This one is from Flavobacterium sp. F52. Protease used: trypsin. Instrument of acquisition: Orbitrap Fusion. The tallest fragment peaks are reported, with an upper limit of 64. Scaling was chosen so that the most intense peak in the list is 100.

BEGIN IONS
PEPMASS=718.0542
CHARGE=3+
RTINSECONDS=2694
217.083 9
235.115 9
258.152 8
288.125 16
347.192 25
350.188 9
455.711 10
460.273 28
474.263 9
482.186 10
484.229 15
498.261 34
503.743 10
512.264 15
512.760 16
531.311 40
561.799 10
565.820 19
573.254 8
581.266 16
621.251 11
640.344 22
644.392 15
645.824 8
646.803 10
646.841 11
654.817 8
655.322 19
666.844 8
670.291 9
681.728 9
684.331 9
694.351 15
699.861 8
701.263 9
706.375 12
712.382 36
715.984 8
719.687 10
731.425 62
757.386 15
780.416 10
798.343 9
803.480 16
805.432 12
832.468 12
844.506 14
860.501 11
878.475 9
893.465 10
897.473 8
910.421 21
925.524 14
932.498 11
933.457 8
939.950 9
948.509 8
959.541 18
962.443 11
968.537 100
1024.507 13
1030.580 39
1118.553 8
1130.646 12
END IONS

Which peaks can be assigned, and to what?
{"y3": 347.192, "y4": 460.273, "y5": 531.311, "y6": 644.392, "y7": 731.425, "y8": 844.506, "y9": 959.541, "y10": 1030.580, "y18++": 968.537, "b2": 217.083, "b9++": 512.264, "b10++": 561.799, "b12++": 654.817, "b9-NH3++": 503.743, "b12-H2O++": 645.824, "prec-NH3+++": 712.382}

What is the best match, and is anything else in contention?
SETENLHLVVADLSLALAEK
How sure: 0.95
Close rivals: none close

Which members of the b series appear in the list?
b2, b9, b10 and b12.

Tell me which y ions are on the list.
y3, y4, y5, y6, y7, y8, y9, y10 and y18.